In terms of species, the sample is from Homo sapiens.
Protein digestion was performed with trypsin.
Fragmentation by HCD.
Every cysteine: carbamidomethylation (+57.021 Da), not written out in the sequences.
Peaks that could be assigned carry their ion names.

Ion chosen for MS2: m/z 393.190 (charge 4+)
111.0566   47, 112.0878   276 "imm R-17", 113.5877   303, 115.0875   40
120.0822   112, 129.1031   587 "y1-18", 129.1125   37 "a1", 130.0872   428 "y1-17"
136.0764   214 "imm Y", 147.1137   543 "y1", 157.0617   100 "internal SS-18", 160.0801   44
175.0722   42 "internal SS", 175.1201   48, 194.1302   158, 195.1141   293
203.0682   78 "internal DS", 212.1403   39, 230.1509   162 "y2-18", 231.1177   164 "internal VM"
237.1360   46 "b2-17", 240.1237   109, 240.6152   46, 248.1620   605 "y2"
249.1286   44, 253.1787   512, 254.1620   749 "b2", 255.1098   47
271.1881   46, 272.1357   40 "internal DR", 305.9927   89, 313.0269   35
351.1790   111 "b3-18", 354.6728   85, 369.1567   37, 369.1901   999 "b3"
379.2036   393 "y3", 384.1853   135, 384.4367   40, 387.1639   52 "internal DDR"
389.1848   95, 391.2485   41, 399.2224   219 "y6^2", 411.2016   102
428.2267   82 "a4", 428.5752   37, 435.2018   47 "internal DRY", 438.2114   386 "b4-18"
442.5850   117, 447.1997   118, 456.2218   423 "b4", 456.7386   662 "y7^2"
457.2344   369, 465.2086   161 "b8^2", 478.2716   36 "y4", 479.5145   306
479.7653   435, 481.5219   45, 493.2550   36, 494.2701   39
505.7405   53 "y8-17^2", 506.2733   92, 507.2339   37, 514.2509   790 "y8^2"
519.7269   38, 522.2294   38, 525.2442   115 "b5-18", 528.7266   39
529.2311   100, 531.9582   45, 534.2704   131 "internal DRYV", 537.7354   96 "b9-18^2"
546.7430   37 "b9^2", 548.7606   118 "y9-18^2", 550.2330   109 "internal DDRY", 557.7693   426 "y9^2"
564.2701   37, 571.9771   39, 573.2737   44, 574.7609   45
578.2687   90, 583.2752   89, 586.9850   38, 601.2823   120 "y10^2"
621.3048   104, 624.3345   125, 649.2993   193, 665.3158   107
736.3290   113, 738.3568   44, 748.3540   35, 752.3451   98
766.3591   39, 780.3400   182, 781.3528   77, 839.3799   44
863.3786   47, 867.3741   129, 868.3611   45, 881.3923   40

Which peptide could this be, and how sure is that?
RPDSSDDRYVMTK
Assignment confidence: firm

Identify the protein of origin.
Zinc finger RNA-binding protein (ZFR, Q96KR1), residues 718 to 730.

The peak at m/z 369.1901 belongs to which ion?
Peak at m/z 369.1901, assigned b3: the first 3 residues (RPD), charge 1+.